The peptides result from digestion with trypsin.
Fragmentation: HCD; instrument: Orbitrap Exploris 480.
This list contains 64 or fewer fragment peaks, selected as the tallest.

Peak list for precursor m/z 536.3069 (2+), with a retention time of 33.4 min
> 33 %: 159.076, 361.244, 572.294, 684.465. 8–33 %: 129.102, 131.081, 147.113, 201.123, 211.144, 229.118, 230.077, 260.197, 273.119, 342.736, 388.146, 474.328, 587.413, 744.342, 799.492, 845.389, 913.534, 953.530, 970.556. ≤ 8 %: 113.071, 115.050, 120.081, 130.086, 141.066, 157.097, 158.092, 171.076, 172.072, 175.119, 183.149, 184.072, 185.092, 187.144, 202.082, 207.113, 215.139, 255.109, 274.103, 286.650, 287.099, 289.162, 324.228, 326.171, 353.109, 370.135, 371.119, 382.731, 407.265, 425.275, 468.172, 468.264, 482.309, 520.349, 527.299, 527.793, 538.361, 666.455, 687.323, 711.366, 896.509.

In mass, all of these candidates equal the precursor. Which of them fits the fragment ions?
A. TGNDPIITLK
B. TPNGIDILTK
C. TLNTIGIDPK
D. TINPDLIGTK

Candidate A: TGNDPIITLK. Matched b and y ions stand at 14 for A, 5 for B, 3 for C and 3 for D.

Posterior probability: 99%
Interpreted peaks: 129.10 [y1-H2O], 130.09 [y1-NH3], 131.08 [a2], 141.07 [b2-H2O], 147.11 [y1], 159.08 [b2], 172.07 [internal GN], 183.15 [internal PI-CO], 187.14 [internal IT-CO], 202.08 [internal ND-CO], 211.14 [internal PI], 215.14 [internal IT], 230.08 [internal ND], 255.11 [b3-H2O], 260.20 [y2], 273.12 [b3], 287.10 [internal GND], 324.23 [internal PII], 326.17 [internal DPI], 342.74 [y6++], 361.24 [y3], 370.14 [b4-H2O], 371.12 [b4-NH3], 388.15 [b4], 425.28 [internal PIIT], 468.17 [b5-NH3], 474.33 [y4], 527.30 [prec-H2O++], 527.79 [prec-NH3++], 538.36 [internal PIITL], 587.41 [y5], 666.46 [y6-H2O], 684.47 [y6], 711.37 [b7], 799.49 [y7], 896.51 [y8-NH3], 913.53 [y8], 953.53 [y9-NH3], 970.56 [y9]
Probable co-eluting peptide: DLTGDPWGGR (2+), giving 175.12 [y1], 229.12 [b2], 289.16 [y3], 572.29 [y5], 687.32 [y6], 744.34 [y7], 845.39 [y8]